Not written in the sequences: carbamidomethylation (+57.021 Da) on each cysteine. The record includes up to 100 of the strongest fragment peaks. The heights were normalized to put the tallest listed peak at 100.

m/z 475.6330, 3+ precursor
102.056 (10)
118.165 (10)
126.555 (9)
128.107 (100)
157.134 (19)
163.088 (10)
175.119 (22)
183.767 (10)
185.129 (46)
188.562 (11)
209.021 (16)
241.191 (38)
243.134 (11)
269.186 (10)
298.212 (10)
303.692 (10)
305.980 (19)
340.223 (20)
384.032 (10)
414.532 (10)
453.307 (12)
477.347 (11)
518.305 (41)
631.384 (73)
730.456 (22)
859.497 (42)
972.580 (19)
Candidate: (ac)-LIALLEVLSQKR
Estimated confidence: 85%
Also possible: something else 15%
Modifications: acetylation on the N-terminus
Calculated mass: 1423.8763 Da
Precursor mass error: +0.6 ppm
Bonds covered: 8 of 11
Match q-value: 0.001
Order not shown by the fragments: L1-I2, S9-K11
Peak annotations:
  175.119 y_1
  518.305 y_4
  631.384 y_5
  730.456 y_6
  859.497 y_7
  972.580 y_8
  269.186 b_2
  340.223 b_3
  453.307 b_4
  128.107 a_1
  241.191 a_2
  157.134 IA-CO internal
  185.129 IA internal
  243.134 LE internal
  298.212 IAL internal
  102.056 immonium E

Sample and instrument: Derived from Homo sapiens. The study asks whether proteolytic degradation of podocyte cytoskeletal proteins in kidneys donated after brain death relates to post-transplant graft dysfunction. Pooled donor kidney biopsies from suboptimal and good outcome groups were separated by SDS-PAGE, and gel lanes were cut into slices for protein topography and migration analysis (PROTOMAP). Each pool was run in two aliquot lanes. The protease used was trypsin. MS instrument: Q Exactive HF.